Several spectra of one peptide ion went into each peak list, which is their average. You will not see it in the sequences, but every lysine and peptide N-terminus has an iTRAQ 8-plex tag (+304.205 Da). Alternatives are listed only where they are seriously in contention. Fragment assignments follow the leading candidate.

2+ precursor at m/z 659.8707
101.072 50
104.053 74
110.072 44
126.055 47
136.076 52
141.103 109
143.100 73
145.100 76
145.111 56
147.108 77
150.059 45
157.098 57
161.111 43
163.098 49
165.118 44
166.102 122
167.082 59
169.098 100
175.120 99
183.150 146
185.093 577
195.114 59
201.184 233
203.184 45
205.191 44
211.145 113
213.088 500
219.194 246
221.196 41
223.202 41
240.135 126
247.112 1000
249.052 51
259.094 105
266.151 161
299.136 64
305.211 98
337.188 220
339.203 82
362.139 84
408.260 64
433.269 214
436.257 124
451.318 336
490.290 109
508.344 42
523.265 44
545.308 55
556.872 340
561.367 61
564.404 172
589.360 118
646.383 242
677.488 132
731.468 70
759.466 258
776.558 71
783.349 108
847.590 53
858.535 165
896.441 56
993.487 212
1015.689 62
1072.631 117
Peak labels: y1 +M (150.059); y2 +P (247.112); y3 +D (362.139); b1 +Q (433.269); b2 +G (490.290); b3 +V (589.360); b4 +G (646.383); b5 +L (759.466); b6 +V (858.535); b8 +VD (1072.631); a3 (561.367); a5 (731.468); imm. Q (101.072); imm. M (104.053); whole tag (305.211)
Candidate peptides:
  QGVGLVVDPM (prob. 99%)
Elemental formula: C51[13C]7H99N14[15N]O17S | Calculated monoisotopic mass: 1317.7269 Da | Explained intensity: 32% | From protein: Iron-sulfur cluster insertion protein ErpA (erpA, P0ACC3) | Organism: Escherichia coli | Order taken from the database: none

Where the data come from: Source species: Escherichia coli. Fragmented using HCD.